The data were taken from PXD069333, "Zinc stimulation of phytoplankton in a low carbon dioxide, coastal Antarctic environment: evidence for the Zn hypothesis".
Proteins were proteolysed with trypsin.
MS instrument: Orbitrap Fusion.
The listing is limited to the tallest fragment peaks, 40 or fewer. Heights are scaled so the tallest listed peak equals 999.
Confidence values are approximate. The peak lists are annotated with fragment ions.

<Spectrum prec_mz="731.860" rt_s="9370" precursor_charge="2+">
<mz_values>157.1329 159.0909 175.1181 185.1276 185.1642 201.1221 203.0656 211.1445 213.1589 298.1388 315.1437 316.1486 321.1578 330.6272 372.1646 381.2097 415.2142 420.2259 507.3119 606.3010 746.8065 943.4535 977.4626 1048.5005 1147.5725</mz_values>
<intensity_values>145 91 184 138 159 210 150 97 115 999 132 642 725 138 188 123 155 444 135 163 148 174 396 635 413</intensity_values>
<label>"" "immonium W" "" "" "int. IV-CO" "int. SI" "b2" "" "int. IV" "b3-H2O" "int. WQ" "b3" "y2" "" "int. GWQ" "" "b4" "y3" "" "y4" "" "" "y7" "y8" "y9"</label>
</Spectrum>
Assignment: DSIVAGWQWVC(+71.04)K - moderate, 75%